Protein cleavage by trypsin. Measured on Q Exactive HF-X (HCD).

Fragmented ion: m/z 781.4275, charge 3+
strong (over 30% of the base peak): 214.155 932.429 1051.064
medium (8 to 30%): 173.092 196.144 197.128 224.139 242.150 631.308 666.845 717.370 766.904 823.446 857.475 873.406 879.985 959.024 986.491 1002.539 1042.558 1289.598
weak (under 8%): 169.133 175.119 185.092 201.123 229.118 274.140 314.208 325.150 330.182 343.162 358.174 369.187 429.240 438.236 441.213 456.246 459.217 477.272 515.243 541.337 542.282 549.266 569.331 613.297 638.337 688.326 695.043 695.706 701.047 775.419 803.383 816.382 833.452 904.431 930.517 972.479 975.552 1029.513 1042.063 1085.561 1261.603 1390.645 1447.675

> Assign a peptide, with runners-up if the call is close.
- QLPSGTLLVTGPYSVNGVPMRR (99%)

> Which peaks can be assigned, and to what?
169.133 (internal VP-28); 175.119 (y1); 185.092 (internal PS); 197.128 (internal VP); 201.123 (internal VT); 214.155 (a2); 224.139 (b2-18); 242.150 (b2); 314.208 (internal LVT); 343.162 (internal PSGT); 358.174 (internal SVNG); 456.246 (y8-17^2); 542.282 (y4-17); 569.331 (internal PSGTLL); 638.337 (y11^2); 666.845 (y12^2); 701.047 (y20^3); 717.370 (y13^2); 766.904 (y14^2); 775.419 (p-18^3); 823.446 (y15^2); 879.985 (y16^2); 930.517 (y17^2); 959.024 (y18^2); 1002.539 (y19^2); 1042.063 (y20-18^2); 1042.558 (y20-17^2); 1051.064 (y20^2)